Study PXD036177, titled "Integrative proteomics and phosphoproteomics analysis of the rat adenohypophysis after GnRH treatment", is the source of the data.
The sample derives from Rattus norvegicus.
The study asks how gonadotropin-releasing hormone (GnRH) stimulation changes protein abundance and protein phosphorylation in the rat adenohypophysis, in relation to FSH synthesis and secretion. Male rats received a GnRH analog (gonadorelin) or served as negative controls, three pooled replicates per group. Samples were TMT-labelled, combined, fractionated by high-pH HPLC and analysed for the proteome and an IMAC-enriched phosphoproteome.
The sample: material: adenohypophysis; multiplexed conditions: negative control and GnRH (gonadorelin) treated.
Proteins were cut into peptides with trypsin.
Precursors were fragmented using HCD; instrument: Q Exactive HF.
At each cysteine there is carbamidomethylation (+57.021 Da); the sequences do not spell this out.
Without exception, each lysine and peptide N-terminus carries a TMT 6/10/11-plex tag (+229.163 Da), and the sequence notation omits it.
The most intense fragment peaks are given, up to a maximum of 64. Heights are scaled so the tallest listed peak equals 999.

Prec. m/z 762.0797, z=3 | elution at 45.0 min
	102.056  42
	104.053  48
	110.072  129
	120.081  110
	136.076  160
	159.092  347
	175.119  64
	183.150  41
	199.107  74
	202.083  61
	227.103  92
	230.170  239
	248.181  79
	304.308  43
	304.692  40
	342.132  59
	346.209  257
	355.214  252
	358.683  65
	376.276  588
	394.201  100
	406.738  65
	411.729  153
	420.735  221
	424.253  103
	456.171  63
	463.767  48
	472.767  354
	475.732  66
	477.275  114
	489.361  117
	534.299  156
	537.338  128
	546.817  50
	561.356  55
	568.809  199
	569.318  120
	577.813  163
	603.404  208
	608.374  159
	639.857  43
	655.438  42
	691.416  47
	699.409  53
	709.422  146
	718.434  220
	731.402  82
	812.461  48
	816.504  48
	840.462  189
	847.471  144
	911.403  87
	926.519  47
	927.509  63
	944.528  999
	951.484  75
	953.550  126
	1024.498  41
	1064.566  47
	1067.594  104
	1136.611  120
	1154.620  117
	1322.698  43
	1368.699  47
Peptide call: GHIATMLNSWPEDNIK
Estimated confidence: 0.99
PTMs: only the fixed ones
Precursor mass error: +3.7 ppm
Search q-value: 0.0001
Measured neutral mass: 2283.217 Da
Peaks accounted for: 102.056 = imm. E; 104.053 = imm. M; 110.072 = imm. H; 159.092 = imm. W; 199.107 = internal PE-CO; 202.083 = internal NS; 227.103 = internal PE; 230.170 = cleaved tag; 304.692 = b4(2+); 342.132 = internal PED; 346.209 = b5-H2O(2+); 355.214 = b5(2+); 376.276 = y1; 411.729 = b6-H2O(2+); 420.735 = b6(2+); 424.253 = b2; 456.171 = internal PEDN; 463.767 = y6-H2O(2+); 472.767 = y6(2+); 477.275 = b7(2+); 489.361 = y2; 534.299 = b8(2+); 537.338 = b3; 568.809 = b9-H2O(2+); 577.813 = b9(2+); 603.404 = y3; 608.374 = b4; 691.416 = b5-H2O; 709.422 = b5; 718.434 = y4; 840.462 = b6; 847.471 = y5; 926.519 = y6-H2O; 927.509 = y6-NH3; 944.528 = y6; 953.550 = b7; 1067.594 = b8; 1136.611 = b9-H2O; 1154.620 = b9; 1322.698 = b10-H2O